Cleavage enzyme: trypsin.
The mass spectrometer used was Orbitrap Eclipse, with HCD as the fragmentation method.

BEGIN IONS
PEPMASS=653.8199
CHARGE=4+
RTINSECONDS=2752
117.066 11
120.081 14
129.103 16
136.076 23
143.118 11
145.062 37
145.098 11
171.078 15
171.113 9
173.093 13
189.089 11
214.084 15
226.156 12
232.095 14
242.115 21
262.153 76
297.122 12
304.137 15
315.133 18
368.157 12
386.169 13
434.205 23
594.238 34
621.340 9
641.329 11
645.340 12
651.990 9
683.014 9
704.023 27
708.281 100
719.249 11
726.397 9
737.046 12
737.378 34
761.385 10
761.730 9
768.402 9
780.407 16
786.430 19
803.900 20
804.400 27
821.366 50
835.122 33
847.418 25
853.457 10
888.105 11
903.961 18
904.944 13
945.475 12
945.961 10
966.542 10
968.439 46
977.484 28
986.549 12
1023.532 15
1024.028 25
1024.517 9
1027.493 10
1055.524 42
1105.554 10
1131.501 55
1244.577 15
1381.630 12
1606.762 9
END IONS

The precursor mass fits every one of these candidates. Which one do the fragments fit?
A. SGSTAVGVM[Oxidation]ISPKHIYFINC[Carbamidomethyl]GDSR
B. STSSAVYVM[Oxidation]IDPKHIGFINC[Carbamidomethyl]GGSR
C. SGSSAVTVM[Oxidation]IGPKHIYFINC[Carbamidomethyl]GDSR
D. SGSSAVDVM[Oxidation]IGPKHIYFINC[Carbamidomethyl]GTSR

SGSTAVGVM[Oxidation]ISPKHIYFINC[Carbamidomethyl]GDSR, labeled A.

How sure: 0.99
Ion assignments: a2 = 117.066, immonium F = 120.081, immonium Y = 136.076, internal AV-CO = 143.118, b2 = 145.062, internal TA-CO = 145.098, internal ST-H2O = 171.078, internal AV = 171.113, internal TA = 173.093, internal ST = 189.089, b3-H2O = 214.084, internal PK = 226.156, b3 = 232.095, y2 = 262.153, internal GVM[Oxidation] = 304.137, b4-H2O = 315.133, b5-H2O = 386.169, y4 = 434.205, y5 = 594.238, b8-H2O = 641.329, y16³⁺ = 651.990, y18³⁺ = 704.023, y6 = 708.281, y19³⁺ = 737.046, y13²⁺ = 803.900, y13²⁺+i = 804.400, y7 = 821.366, y14²⁺ = 847.418, y15²⁺ = 903.961, y16-CH4SO²⁺ = 945.475, y8 = 968.439, y16²⁺ = 977.484, y18-CH4SO²⁺ = 1023.532, y18-CH4SO²⁺+i = 1024.028, y18²⁺ = 1055.524, y9 = 1131.501, y10 = 1244.577, y11 = 1381.630